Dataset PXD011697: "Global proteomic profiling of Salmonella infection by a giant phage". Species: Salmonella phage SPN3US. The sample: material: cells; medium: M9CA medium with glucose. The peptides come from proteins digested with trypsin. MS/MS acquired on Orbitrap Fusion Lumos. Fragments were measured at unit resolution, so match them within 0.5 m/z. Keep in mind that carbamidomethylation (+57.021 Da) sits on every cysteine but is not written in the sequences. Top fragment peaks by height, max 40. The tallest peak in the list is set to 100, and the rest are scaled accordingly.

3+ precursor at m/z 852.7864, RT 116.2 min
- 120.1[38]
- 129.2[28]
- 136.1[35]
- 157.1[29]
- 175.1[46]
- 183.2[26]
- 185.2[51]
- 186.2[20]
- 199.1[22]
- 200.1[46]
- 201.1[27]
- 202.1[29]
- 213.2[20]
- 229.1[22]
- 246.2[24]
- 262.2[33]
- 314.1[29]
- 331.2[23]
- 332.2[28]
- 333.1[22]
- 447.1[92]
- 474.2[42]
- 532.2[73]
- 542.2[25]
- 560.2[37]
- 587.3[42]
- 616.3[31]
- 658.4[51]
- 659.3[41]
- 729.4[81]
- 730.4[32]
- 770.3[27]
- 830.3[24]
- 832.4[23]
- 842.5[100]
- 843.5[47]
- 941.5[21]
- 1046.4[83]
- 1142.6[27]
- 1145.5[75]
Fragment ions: y1 = 175.1, y4 = 474.2, y5 = 587.3, y6 = 658.4, y7 = 729.4, y8 = 842.5, y9 = 941.5, y11 = 1142.6, b2 = 200.1, b5 = 532.2, y1-H2O = 157.1, immonium F = 120.1, y7+i = 730.4, y8+i = 843.5
Best match: AQFNAPNLNESDISNVLAALSLVR
Confidence: 90%
Modified residues: none
Chemical formula: C111H182N32O37
Precursor error: +1.2 ppm
Intensity explained: 43%
Bonds covered: 10 of 23
Measured neutral mass: 2555.337 Da
Residues the ladder does not order: A1-Q2, F3-A5, P6-I13, S14-N15, S21-V23